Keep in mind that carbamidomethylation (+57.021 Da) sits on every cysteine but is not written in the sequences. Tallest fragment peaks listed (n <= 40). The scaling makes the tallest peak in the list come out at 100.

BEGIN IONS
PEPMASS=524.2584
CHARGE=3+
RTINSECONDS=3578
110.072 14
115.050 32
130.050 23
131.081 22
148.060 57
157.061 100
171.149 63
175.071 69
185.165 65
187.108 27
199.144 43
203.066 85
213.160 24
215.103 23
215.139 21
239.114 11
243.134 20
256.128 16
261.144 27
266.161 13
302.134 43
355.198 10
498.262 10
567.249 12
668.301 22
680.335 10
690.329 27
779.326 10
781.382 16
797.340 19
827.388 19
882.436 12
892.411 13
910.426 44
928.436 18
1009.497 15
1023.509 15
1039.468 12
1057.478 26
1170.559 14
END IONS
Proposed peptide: SDVVIETHKDGEIE (very strong)
Chemical formula: C66H107N17O27; Theoretical neutral mass: 1569.7522 Da; Precursor error: +0.7 ppm; Source protein: Ferredoxin (LOC100305932, C6SX81); Residues whose order the peaks leave open: S1-D2, K9-E12
Identified fragments: b2 (203.066), a2 (175.071), int VI-CO (185.165), int VV-CO (171.149), y1 (148.060), y8-H2O (910.426), b3 (302.134), int VV (199.144), y6 (690.329), y2 (261.144), int DV-CO (187.108), y9 (1057.478), int VI (213.160), y1-H2O (130.050), int DV (215.103), y2-H2O (243.134), y7 (827.388), y8 (928.436), imm(H) (110.072), y10 (1170.559), int HK (266.161), y9-H2O (1039.468), int TH (239.114)

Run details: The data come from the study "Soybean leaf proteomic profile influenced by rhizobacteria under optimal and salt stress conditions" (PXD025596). Species: Glycine max. Sample details: material: leaf; setting: growth chamber, vermiculite; time: 28 days after planting. Protein cleavage by trypsin. The measurements were made on Q Exactive HF.